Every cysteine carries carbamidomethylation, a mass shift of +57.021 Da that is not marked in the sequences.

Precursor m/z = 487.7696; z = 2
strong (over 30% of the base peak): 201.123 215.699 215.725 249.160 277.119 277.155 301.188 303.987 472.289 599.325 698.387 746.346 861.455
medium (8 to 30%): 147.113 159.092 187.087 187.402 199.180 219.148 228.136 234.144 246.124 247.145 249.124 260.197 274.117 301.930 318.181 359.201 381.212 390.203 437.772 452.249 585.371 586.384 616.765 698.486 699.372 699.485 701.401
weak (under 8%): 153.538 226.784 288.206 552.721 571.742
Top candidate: IYVFAFSK (99%)
Monoisotopic mass: 973.5273 Da; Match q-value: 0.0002; From protein: Semaphorin-7A (SEMA7A, A0AAA9SEK8); Location: 93-100; Protein's organism: Bos taurus
Matched peaks: 147.113 [y1]; 234.144 [y2]; 249.160 [a2]; 277.155 [b2]; 318.181 [int(VFA)]; 381.212 [y3]; 452.249 [y4]; 599.325 [y5]; 698.387 [y6]; 861.455 [y7]

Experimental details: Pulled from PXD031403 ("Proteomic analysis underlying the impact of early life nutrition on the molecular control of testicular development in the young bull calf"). The sample under study is from Bos taurus. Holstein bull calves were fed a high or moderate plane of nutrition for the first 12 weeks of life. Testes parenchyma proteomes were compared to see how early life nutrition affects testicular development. Sample conditions: material: testes parenchyma. The proteins underwent trypsin digestion. Spectra were acquired by HCD fragmentation; the instrument was Q Exactive.